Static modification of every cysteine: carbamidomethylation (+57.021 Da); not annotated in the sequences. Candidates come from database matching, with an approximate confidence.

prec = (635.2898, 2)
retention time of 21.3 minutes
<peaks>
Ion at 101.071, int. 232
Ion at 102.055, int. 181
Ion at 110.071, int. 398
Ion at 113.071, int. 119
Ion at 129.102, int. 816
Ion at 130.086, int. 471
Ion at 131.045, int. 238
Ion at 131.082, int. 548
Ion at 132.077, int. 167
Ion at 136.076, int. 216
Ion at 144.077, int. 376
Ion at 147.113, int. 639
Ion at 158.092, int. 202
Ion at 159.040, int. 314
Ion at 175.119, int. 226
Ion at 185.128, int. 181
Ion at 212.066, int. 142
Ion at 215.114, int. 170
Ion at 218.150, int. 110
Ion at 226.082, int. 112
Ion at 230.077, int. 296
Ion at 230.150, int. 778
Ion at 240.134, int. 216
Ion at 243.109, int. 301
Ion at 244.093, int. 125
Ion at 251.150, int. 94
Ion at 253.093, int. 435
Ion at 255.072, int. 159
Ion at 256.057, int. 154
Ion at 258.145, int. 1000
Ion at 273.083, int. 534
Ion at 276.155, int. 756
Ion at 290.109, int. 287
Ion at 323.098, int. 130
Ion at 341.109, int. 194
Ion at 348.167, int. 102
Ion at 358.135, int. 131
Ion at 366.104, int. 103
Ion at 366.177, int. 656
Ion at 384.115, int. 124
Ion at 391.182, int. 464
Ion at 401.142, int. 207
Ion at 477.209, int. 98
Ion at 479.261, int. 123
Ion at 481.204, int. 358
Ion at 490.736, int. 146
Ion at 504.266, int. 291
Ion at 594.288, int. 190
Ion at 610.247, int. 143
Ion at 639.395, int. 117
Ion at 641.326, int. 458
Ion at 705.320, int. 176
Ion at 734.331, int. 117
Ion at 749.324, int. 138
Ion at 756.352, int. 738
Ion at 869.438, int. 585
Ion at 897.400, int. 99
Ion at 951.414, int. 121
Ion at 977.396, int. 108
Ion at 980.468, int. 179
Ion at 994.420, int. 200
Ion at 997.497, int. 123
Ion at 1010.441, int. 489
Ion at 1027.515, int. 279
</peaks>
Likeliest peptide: (+43.01)-N(+0.98)NQIDHIDEK
How sure: leaning
Competing matches: (+43.01)-NN(+0.98)QIDHIDEK - doubtful
Positional isomers that this scan does not fully resolve.
Species: Homo sapiens
Peak labels (first sequence): y1 (147.113) | y2 (276.155) | y3 (391.182) | y4 (504.266) | y5 (641.326) | y6 (756.352) | y7 (869.438) | y8 (997.497) | b1 (159.040) | b2 (273.083) | b3 (401.142) | b8 (994.420) | y1-H2O (129.102) | y1-NH3 (130.086) | y2-H2O (258.145) | y8-NH3 (980.468) | y8-NH3 2+ (490.736) | b2-H2O (255.072) | b2-NH3 (256.057) | b3-NH3 (384.115) | b8-NH3 (977.396) | a1 (131.045) | int NQ-CO (215.114) | int NQ (243.109) | int HI (251.150) | int DH (253.093) | int IDH (366.177) | int IDHI (479.261) | int DHID (481.204) | Q immonium (101.071) | E immonium (102.055) | H immonium (110.071)

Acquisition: The sample is from Homo sapiens. Conditions of this sample: clinical group: histologically normal; time: adult; material: adrenal gland; extract: basic reversed-phase peptide fractionation; method: basic reversed-phase fractionation, LTQ Orbitrap Velos; fraction: 14. Protein digestion was performed with trypsin. Precursor fragmentation: HCD.